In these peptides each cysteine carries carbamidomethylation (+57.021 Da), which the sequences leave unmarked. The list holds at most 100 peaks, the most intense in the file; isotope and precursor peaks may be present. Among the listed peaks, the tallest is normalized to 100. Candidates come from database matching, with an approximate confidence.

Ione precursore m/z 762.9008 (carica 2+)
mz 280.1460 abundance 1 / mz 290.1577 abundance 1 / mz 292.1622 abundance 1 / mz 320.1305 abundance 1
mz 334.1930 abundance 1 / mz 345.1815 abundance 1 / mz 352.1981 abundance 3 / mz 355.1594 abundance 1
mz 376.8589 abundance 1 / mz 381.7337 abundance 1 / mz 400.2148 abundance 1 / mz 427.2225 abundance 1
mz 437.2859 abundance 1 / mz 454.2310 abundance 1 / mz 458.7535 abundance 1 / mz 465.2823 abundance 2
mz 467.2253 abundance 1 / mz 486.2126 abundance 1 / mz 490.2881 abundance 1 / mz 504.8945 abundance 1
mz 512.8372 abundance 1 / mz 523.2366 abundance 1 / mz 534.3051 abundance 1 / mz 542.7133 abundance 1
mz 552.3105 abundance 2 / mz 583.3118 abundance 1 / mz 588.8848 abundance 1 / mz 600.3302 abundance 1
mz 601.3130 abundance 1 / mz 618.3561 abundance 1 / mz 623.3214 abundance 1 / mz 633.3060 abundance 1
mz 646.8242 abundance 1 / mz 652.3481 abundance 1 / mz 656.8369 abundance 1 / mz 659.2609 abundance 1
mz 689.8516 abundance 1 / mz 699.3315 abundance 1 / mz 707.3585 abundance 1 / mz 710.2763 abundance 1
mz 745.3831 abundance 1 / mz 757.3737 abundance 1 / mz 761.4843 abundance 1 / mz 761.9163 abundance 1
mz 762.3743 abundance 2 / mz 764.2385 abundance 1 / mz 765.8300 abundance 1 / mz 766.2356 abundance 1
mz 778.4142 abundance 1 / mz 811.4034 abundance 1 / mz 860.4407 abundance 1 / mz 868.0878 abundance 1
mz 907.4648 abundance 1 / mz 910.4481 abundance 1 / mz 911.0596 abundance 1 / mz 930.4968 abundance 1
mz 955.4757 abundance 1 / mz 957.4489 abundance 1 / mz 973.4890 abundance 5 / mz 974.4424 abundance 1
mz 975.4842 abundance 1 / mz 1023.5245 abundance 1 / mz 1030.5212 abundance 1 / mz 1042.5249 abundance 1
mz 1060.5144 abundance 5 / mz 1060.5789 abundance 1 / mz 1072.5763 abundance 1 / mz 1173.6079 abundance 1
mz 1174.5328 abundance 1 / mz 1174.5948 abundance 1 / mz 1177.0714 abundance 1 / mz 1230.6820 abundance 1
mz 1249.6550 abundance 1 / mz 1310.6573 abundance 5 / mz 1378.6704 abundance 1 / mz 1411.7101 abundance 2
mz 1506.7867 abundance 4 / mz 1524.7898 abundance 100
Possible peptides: {"ITHLSPEEQK(+86.04)EK": 0.35, "something else": 0.65}
Neutral mass: 1523.787 Da
Annotated peaks: y3 (490.2881); y7 (973.4890); y8 (1060.5144); y9 (1173.6079); y10 (1310.6573); y11 (1411.7101); b3 (352.1981); b4 (465.2823); b5 (552.3105); b7 (778.4142); b8(2+) (454.2310); b10 (1249.6550); b11 (1378.6704); b11(2+) (689.8516); y4-18 (600.3302); y4-17 (601.3130); y7-18 (955.4757); y10-18(2+) (646.8242); b5-18 (534.3051); a4 (437.2859); prec (1524.7898)

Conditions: Origin (species): Mus musculus. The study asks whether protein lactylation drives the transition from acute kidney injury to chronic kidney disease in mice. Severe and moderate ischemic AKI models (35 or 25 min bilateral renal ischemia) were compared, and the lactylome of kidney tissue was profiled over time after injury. Recorded for this sample: material: kidney. The digest was prepared with trypsin. The measurements were made on timsTOF Pro. The software merged each recognised isotope cluster into one peak at charge 1.